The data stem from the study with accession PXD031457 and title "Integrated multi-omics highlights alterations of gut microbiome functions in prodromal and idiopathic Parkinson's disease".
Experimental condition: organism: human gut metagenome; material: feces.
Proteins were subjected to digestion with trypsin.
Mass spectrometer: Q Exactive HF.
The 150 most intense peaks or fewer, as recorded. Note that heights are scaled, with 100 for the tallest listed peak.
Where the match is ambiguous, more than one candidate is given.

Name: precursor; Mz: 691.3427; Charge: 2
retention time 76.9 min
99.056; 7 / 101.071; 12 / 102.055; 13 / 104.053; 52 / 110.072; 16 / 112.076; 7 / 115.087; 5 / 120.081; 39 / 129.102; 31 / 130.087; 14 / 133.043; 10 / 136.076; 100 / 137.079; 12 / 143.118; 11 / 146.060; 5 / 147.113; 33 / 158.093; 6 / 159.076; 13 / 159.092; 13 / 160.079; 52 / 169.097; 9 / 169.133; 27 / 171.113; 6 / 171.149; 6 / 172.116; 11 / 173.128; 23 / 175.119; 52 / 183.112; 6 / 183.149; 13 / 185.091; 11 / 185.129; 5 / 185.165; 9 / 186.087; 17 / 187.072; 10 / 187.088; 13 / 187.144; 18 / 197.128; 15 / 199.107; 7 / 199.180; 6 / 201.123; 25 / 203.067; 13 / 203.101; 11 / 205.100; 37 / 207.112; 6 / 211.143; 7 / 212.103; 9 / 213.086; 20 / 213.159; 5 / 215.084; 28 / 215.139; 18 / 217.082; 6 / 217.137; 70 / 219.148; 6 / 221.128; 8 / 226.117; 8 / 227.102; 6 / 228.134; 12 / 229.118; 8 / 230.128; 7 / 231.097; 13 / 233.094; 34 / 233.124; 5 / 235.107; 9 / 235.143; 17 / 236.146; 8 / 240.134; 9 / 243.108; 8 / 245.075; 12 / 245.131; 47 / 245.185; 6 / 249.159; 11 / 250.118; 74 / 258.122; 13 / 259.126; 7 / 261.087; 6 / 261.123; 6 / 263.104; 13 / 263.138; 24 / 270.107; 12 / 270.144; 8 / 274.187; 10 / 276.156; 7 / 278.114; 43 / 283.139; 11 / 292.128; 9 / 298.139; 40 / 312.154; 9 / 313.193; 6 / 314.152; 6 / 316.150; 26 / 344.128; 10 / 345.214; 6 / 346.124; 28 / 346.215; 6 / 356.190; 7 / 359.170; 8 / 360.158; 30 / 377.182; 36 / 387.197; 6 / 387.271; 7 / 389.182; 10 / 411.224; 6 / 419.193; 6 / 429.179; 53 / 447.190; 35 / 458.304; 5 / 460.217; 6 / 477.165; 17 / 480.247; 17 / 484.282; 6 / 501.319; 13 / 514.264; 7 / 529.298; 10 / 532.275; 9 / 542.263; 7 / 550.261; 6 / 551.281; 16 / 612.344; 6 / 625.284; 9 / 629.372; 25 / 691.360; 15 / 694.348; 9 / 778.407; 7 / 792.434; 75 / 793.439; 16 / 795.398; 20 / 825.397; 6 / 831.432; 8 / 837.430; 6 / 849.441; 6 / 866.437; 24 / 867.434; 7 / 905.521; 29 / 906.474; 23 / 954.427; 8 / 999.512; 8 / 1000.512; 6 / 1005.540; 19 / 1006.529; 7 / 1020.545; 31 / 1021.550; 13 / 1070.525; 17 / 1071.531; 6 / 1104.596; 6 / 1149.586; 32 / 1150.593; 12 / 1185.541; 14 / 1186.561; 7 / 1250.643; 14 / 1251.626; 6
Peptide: MTEDIYQNLVR
Match confidence: 99%
Modifications: none; Error: +0.1 ppm; Explained intensity: 29%; Bonds covered: 10 of 10; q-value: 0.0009; Peptide ends: one end was not made by the enzyme
Peak assignments: 175.119: y(1), 274.187: y(2), 387.271: y(3), 501.319: y(4), 629.372: y(5), 792.434: y(6), 905.521: y(7), 1020.545: y(8), 1149.586: y(9), 1250.643: y(10), 233.094: b(2), 477.165: b(4), 158.093: y(1)-NH3, 484.282: y(4)-NH3, 612.344: y(5)-NH3, 215.084: b(2)-H2O, 344.128: b(3)-H2O, 205.100: a(2), 346.124: internal TED, 356.190: internal QNL, 101.071: immonium Q, 102.055: immonium E, 104.053: immonium M, 136.076: immonium Y, 137.079: immonium Y isotope, 793.439: y(6) isotope, 1021.550: y(8) isotope, 1150.593: y(9) isotope